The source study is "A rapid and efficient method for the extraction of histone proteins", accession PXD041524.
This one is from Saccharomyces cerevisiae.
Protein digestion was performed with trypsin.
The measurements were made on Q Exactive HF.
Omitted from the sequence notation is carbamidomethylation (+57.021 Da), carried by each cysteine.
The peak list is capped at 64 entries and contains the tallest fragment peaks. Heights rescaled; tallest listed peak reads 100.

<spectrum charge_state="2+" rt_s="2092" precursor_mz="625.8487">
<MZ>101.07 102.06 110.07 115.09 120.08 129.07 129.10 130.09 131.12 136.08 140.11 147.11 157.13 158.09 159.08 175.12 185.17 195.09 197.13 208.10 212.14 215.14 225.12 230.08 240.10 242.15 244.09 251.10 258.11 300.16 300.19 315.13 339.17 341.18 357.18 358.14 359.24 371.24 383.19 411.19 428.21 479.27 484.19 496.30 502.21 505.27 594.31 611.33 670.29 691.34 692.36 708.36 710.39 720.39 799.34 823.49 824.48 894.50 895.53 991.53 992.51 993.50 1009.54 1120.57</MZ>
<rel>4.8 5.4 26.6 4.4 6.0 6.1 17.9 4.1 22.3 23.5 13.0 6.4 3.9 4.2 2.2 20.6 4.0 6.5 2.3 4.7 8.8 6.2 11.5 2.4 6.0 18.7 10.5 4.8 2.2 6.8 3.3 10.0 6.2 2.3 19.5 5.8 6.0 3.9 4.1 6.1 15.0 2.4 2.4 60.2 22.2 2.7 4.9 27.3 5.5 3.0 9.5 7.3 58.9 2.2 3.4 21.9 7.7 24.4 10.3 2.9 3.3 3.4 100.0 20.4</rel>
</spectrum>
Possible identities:
* LQDAIVDHK[Propionyl]R	fairly high
Elemental formula: C54H91N17O17
Monoisotopic mass: 1249.6779 Da
Error: +4.0 ppm
Matched intensity: 59%
Cleavages seen: 8 of 9
Protein match: Eisosome protein 1 (EIS1, Q05050)
Protein positions: 572-581
Peak annotations: 101.07 imm Q | 110.07 imm H | 158.09 y1-NH3 | 175.12 y1 | 225.12 b2-NH3 | 242.15 b2 | 244.09 internal QD | 300.16 internal DAI | 315.13 internal QDA | 339.17 b3-H2O | 357.18 b3 | 359.24 y2 | 411.19 b4-NH3 | 428.21 b4 | 479.27 y3-NH3 | 496.30 y3 | 505.27 y8++ | 611.33 y4 | 710.39 y5 | 991.53 y8-H2O | 992.51 y8-NH3 | 1009.54 y8 | 1120.57 y9-NH3